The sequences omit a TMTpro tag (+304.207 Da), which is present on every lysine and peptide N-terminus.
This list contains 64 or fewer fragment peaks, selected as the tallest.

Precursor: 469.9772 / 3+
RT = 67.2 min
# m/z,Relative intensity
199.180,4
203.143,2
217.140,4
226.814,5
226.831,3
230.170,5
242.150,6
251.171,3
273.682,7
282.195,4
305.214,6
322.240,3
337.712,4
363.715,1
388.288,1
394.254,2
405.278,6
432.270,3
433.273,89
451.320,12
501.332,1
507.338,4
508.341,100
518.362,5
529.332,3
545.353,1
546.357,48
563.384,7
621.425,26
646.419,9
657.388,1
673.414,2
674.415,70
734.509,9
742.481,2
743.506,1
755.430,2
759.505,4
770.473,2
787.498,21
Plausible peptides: {"QLQLIGK": 0.99}
Precursor mass error: -0.6 ppm | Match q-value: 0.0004 | Precursor neutral mass: 1406.910 Da
Matched peaks:
  451.320 y1
  508.341 y2
  621.425 y3
  734.509 y4
  433.273 b1
  546.357 b2
  674.415 b3
  787.498 b4
  529.332 b2-NH3
  657.388 b3-NH3
  770.473 b4-NH3
  405.278 a1
  518.362 a2
  646.419 a3
  759.505 a4
  242.150 int LQ
  305.214 tag ion

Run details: Proteolysis: trypsin. Tandem mass spectra were obtained on Orbitrap Fusion Lumos.